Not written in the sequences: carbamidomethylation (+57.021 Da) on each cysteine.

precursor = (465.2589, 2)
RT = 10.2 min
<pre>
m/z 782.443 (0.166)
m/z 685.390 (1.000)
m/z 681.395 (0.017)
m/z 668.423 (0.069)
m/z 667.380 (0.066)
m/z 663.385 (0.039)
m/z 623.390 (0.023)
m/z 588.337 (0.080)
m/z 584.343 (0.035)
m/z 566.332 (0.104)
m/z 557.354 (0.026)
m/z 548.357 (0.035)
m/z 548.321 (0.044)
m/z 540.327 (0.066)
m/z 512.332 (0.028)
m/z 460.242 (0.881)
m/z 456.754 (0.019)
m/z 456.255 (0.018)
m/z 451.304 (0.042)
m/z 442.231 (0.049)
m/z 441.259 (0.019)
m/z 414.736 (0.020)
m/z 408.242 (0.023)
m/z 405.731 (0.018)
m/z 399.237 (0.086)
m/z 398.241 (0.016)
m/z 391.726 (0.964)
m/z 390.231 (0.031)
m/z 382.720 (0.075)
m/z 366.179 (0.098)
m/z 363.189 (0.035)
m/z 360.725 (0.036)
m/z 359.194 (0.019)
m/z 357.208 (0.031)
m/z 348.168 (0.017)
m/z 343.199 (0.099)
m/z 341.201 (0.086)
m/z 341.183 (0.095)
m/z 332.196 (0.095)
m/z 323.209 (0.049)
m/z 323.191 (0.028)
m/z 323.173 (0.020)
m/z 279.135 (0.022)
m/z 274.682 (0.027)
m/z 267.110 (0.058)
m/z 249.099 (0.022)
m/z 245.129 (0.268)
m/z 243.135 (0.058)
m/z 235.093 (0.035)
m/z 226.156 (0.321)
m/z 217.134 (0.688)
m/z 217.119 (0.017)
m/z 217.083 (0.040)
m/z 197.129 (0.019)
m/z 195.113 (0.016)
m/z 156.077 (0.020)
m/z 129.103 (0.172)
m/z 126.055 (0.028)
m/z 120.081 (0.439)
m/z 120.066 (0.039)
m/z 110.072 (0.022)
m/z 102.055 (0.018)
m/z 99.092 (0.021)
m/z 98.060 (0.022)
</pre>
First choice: FPPKPKDT
Assignment confidence: 0.99
Chemical formula: C44H68N10O12 | Precursor error: +1.5 ppm | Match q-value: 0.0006 | Measured neutral mass: 928.503 Da | Order not shown by the fragments: none
Ions assigned: {"102.06": "y1-18", "120.07": "y1", "120.08": "immonium F", "195.11": "internal PP", "217.08": "y2-18", "217.13": "a2", "226.16": "internal PK", "235.09": "y2", "245.13": "b2", "323.21": "internal PPK", "341.18": "internal PKD", "343.20": "y6^2+", "363.19": "y3", "382.72": "y7-18^2+", "391.73": "y7^2+", "405.73": "b7^2+", "442.23": "y4-18", "451.30": "internal PKPK", "456.26": "parent-18^2+", "456.75": "parent-18^2+ isotope", "460.24": "y4", "548.36": "internal PPKPK", "566.33": "internal PKPKD", "588.34": "y5", "663.39": "internal PPKPKD", "667.38": "y6-18", "685.39": "y6", "782.44": "y7"}

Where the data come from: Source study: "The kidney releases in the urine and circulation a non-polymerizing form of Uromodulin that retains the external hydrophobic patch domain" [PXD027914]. Species sampled: Homo sapiens. Experimental condition: method: Orbitrap Fusion Lumos, chymotrypsin digest, EThcD. enzyme=chymotrypsin. MS/MS fragmentation: HCD.